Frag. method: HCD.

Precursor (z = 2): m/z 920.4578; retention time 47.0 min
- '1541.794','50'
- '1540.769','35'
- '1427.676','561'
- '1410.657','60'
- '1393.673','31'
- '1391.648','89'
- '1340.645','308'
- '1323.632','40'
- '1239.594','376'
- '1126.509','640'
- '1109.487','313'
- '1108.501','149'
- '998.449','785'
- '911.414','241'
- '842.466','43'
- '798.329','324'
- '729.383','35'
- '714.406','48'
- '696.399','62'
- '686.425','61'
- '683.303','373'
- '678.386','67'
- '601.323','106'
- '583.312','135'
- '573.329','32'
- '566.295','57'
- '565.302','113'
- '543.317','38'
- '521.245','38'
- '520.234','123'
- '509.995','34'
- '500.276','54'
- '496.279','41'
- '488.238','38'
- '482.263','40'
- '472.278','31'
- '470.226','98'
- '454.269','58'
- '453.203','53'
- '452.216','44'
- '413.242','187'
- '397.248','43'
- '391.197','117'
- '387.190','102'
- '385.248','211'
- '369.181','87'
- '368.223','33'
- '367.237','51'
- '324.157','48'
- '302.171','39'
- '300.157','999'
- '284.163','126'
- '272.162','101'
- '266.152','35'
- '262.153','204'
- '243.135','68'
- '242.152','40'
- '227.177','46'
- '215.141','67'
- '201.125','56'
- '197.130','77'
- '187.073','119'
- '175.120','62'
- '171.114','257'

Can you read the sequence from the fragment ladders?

The precursor's neutral mass is 1838.901 Da, given m/z 920.4578 and charge 2+.

In the y series, reading runs from the C-terminus and begins at water plus a proton (19.018):
y1 175.120: +156.102 = R
y2 262.153: +87.033 = S
y3 391.197: +129.044 = E
y4 520.234: +129.037 = E
y5 683.303: +163.069 = Y
y6 798.329: +115.026 = D
y7 911.414: +113.085 = L/I
y8 998.449: +87.035 = S
y9 1126.509: +128.060 = Q
y10 1239.594: +113.085 = L/I
y11 1340.645: +101.051 = T
y12 1427.676: +87.031 = S
y13 1540.769: +113.093 = L/I
From: last y ion; to: whole peptide (MH+); difference: 299.14 = an unread stretch

b series, N-terminal end first, starting from the mass of a proton (1.007):
b2 171.114: +170.107 = a gap, perhaps A + V, or G + L/I
b3 300.157: +129.043 = E
b4 413.242: +113.085 = L/I
b5 500.276: +87.034 = S
b6 601.323: +101.047 = T
b7 714.406: +113.083 = L/I
b8 842.466: +128.060 = Q

These steps get as far as (170.107 Da)ELSTLQSLDYEESR, leaving the gaps open. L is written for L/I.

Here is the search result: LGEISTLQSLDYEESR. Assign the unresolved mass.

- LG: calculated 170.106, observed 170.107
Peptide mass: 1838.890 Da (calculated).

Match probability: 0.99
Assigned peaks:
171.114 b2
175.120 y1
187.073 GE internal
197.130 TL-18 internal
201.125 IS internal
215.141 TL internal
242.152 LQ internal
243.135 EI internal
262.153 y2
272.162 a3
284.163 IST-18 internal
300.157 b3
302.171 IST internal
385.248 a4
387.190 GEIS internal
391.197 y3
413.242 b4
472.278 a5
482.263 b5-18
500.276 b5
520.234 y4
573.329 a6
583.312 b6-18
601.323 b6
683.303 y5
696.399 b7-18
714.406 b7
798.329 y6
842.466 b8
911.414 y7
998.449 y8
1108.501 y9-18
1109.487 y9-17
1126.509 y9
1239.594 y10
1340.645 y11
1410.657 y12-17
1427.676 y12
1540.769 y13